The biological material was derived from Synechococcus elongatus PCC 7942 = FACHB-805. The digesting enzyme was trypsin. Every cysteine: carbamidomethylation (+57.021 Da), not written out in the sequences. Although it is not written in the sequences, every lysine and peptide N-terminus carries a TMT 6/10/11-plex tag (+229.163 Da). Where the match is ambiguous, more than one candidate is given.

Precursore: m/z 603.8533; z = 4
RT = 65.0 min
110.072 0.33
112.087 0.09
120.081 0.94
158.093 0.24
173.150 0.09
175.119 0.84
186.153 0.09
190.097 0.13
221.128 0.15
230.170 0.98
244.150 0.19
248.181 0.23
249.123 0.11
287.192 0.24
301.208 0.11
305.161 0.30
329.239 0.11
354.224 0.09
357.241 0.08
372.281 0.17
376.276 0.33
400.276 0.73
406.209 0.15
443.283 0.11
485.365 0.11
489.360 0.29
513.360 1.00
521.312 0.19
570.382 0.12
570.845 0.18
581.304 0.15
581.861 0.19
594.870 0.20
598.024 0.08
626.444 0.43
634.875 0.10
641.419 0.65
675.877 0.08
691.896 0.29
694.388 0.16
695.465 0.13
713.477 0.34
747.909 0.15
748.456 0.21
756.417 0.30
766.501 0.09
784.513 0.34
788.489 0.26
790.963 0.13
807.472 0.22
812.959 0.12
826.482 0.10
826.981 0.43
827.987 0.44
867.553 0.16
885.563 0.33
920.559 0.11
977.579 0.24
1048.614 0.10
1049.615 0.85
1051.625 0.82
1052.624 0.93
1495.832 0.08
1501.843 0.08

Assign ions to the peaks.
y1 +K = 376.276, y4 +PFQ = 748.456, y6 2+ +HR = 521.312, y7 2+ +V = 570.845, y8 2+ +Q = 634.875, y9 2+ +N = 691.896, y10 2+ +E = 756.417, y11 2+ +L = 812.959, b1 +V = 329.239, b2 +A = 400.276, b3 +L = 513.360, b4 +Q = 641.419, b5 +F = 788.489, y10-NH3 2+ = 747.909, a2 = 372.281, a3 = 485.365, imm(H) = 110.072, imm(R-NH3) = 112.087, imm(F) = 120.081, whole tag = 230.170

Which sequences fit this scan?
VALQFLENQVHRPFQK
Estimated probability: 99%
Probable co-eluting peptide: GLLLSATFR (2+, m/z 603.87): y1 = 175.119, y5 = 581.304, b4 = 626.444, y6 = 694.388, b5 = 713.477, b6 = 784.513, y7 = 807.472, b7 = 885.563, y8 = 920.559